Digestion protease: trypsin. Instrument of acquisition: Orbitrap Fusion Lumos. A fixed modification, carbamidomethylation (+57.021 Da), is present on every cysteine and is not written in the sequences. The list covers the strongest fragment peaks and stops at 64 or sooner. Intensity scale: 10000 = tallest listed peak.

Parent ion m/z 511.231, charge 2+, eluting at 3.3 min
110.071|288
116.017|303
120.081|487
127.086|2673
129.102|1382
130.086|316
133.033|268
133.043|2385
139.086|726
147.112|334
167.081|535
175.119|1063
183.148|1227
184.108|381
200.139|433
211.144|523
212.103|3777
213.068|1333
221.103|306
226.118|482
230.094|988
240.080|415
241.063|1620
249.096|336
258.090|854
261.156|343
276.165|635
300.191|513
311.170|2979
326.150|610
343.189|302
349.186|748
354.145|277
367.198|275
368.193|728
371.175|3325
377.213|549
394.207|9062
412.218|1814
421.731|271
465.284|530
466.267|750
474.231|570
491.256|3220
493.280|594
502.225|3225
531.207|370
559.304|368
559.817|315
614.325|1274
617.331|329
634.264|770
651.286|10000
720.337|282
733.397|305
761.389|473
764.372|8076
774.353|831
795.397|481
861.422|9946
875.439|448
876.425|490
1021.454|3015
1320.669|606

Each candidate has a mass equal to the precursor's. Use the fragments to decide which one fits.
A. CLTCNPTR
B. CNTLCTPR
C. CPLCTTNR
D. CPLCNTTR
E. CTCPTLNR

D - CPLCNTTR.

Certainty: high, 99%
Fragment assignments:
a1	133.04
y1	175.12
int PL-28	183.15
int PL	211.14
a2	230.09
b2-18	240.08
b2	258.09
y2	276.17
y5(2+)	326.15
b3	371.18
y3	377.21
y4-17	474.23
y4	491.26
parent-18(2+)	502.23
b4	531.21
y5-17	634.26
y5	651.29
y6	764.37
y7	861.42
parent	1021.45